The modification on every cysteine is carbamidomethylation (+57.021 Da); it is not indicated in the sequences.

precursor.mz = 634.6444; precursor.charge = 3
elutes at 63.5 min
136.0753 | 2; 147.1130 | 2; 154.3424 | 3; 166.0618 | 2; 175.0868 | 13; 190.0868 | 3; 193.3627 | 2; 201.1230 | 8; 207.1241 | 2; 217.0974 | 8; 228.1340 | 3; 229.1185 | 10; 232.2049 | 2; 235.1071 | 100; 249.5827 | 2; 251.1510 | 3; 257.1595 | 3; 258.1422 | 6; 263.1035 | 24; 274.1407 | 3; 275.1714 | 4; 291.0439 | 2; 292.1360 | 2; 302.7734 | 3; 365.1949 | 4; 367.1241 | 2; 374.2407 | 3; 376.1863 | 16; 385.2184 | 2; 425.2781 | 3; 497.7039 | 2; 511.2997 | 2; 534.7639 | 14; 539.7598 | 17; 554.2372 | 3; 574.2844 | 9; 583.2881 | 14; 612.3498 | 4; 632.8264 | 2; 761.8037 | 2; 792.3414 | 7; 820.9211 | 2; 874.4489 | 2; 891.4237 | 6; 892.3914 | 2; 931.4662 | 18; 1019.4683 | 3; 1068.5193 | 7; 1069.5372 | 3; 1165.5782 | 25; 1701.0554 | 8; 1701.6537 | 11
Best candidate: DFFDIVPHGFDTHVQK, probability 99%
Monoisotopic mass: 1900.9108 Da | Share of listed intensity explained: 70% | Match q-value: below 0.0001 | Precursor neutral mass: 1900.911 Da | Order not shown by the fragments: D1-F2, F3-I5, F10-D11
Fragment matches: 147.1130 y1 | 275.1714 y2 | 374.2407 y3 | 511.2997 y4 | 612.3498 y5 | 874.4489 y7 | 931.4662 y8 | 1068.5193 y9 | 534.7639 y9^2 | 1165.5782 y10 | 583.2881 y10^2 | 632.8264 y11^2 | 263.1035 b2 | 257.1595 y2-H2O | 258.1422 y2-NH3 | 574.2844 y10-H2O^2 | 235.1071 a2 | 201.1230 int DI-CO | 228.1340 int VQ | 229.1185 int DI | 365.1949 int HVQ | 376.1863 int FDI | 554.2372 int PHGFD

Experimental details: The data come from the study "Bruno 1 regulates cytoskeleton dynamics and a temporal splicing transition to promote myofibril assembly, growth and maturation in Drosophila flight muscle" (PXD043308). This sample is of Drosophila melanogaster origin. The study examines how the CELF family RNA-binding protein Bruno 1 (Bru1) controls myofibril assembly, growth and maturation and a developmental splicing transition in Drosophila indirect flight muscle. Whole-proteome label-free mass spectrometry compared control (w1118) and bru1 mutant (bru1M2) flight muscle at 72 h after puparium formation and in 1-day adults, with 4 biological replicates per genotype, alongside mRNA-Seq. Conditions of this sample: material: flight muscle. Digestion enzyme: trypsin. Acquisition details: instrument Q Exactive HF, fragmentation HCD.